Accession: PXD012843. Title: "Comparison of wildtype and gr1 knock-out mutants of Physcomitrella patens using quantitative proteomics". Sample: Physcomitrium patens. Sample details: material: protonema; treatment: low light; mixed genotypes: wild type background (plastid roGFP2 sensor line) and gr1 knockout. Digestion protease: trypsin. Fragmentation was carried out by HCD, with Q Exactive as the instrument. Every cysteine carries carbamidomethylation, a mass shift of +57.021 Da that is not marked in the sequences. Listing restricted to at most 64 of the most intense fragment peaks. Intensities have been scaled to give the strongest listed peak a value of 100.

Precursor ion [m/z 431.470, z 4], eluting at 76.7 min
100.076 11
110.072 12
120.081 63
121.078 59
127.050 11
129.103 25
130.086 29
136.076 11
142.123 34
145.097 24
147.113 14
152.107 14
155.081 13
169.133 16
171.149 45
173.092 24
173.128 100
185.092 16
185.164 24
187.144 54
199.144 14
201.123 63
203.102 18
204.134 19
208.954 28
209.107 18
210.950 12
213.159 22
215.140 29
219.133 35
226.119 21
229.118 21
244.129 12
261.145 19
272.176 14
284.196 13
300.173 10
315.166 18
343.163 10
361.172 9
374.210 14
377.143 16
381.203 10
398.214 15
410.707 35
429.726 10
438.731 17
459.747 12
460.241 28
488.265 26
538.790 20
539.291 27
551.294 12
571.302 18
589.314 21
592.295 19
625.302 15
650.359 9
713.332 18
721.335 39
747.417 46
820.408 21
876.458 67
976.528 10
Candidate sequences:
1) ATAAFNDIVVEGHHGGK (confidence 99%)
Mods: none | Calculated mass: 1721.8485 Da | Cleavages seen: 10 of 16 | Measured neutral mass: 1721.851 Da | Order not shown by the fragments: A1-T2, F5-I8, G12-H13, H14-G15
Identified fragments: 110.072 [Imm-H] | 120.081 [Imm-F] | 129.103 [y1-H2O] | 130.086 [y1-NH3] | 145.097 [a2] | 147.113 [y1] | 155.081 [b2-H2O] | 173.092 [b2] | 204.134 [y2] | 226.119 [b3-H2O] | 244.129 [b3] | 315.166 [b4] | 343.163 [int. NDI] | 361.172 [y7²⁺] | 377.143 [int. FND] | 398.214 [y4] | 410.707 [y8²⁺] | 460.241 [y9²⁺] | 592.295 [y6] | 721.335 [y7] | 820.408 [y8]